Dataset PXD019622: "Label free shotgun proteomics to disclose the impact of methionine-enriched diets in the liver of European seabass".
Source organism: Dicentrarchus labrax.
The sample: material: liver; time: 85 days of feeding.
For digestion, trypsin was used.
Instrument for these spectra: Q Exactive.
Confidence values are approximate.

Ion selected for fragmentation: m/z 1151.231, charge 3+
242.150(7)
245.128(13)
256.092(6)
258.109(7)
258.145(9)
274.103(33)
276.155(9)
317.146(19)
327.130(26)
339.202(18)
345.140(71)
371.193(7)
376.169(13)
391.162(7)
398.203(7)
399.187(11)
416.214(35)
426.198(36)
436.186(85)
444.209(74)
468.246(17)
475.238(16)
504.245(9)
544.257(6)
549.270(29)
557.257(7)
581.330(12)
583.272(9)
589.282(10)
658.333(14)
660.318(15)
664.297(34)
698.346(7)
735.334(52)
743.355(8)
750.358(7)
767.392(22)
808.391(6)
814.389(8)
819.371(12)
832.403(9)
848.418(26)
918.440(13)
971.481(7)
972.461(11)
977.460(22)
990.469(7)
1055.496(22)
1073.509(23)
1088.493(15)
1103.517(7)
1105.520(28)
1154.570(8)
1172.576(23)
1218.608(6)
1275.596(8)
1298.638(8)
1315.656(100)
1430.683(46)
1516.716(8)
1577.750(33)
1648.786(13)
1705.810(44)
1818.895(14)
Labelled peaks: 276.155 (y2 +EK), 436.186 (y3 +C[Carbamidomethyl]), 549.270 (y4 +I), 664.297 (y5 +D), 735.334 (y6 +A), 848.418 (y7 +I), 977.460 (y8 +E), 1105.520 (y9 +Q), 1218.608 (y10 +I), 1315.656 (y11 +P), 658.333 (y11(2+)), 1430.683 (y12 +D), 1577.750 (y13 +F), 1648.786 (y14 +A), 1705.810 (y15 +G), 1818.895 (y16 +L), 274.103 (b3 +SEG), 345.140 (b4 +A), 444.209 (b5 +V), 819.371 (b8 +PFM), 918.440 (b9 +V), 1103.517 (b11 +NA), 1275.596 (b13 +TA), 258.145 (y2-H2O), 1088.493 (y9-NH3), 544.257 (y9-H2O(2+)), 1298.638 (y11-NH3), 256.092 (b3-H2O), 327.130 (b4-H2O), 426.198 (b5-H2O), 1516.716 (b16-H2O), 317.146 (a4), 416.214 (a5), 242.150 (int. IQ), 245.128 (int. PF), 258.109 (int. QE), 339.202 (int. PIQ), 371.193 (int. IQE), 376.169 (int. PFM), 391.162 (int. GAFD), 468.246 (int. PIQE), 475.238 (int. VPFM), 581.330 (int. PIQEI), 589.282 (int. PFMVN), 660.318 (int. PFMVNA)
Call: SEGAVPFMVNATAGTTVLGAFDPIQEIADIC[Carbamidomethyl]EK 99%
Modifications: carbamidomethylation on C31; Calculated monoisotopic mass: 3450.6687 Da; Matched intensity: 84%; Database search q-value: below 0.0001; Protein match: Glutamate decarboxylase-like protein 1 (LOC127367357, A0A8C4ERH6); Protein positions: 237-269; Precursor neutral mass: 3450.671 Da